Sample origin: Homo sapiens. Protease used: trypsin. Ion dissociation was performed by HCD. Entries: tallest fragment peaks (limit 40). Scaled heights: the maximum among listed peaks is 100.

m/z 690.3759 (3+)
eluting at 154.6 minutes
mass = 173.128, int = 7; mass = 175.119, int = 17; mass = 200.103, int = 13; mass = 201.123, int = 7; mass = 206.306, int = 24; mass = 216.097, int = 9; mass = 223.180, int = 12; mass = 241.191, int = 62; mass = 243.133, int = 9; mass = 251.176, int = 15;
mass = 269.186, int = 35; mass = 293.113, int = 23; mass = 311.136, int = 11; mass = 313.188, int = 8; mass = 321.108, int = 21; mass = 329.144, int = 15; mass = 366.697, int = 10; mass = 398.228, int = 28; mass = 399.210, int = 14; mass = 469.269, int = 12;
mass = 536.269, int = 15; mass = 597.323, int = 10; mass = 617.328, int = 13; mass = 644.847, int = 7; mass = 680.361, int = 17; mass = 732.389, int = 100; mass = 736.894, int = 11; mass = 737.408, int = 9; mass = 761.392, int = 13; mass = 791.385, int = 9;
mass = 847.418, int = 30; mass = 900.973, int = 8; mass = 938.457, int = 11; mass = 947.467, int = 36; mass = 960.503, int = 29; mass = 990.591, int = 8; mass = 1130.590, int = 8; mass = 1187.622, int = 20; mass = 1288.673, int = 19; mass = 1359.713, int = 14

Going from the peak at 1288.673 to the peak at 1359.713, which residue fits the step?
Delta = 71.040; match: alanine (A) (residue mass 71.037).

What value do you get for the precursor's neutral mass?
The expression (m/z − 1.00728) × 3 evaluates to 2068.106 Da.

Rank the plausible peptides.
(+42.01)-LLEAQIATGGIIDPVHSHR, 99%

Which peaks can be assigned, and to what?
175.12 → y1
399.21 → y3
536.27 → y4
732.39 → y6
366.70 → y6^2
847.42 → y7
960.50 → y8
1187.62 → y11
1288.67 → y12
644.85 → y12^2
1359.71 → y13
680.36 → y13^2
736.89 → y14^2
900.97 → y17^2
269.19 → b2
398.23 → b3
469.27 → b4
597.32 → b5
617.33 → y5-H2O
251.18 → b2-H2O
241.19 → a2
200.10 → AQ internal
216.10 → TGG internal
243.13 → LE internal
311.14 → EAQ-H2O internal
313.19 → AQI internal
329.14 → EAQ internal

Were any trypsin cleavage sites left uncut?
None were missed.

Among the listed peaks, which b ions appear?
b2, b3, b4 and b5.

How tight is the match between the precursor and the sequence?
Theoretical m/z 690.3761; mass error -0.3 ppm.

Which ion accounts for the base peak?
The signal at m/z 732.389 is annotated y6: the last 6 residues (PVHSHR), charge 1+.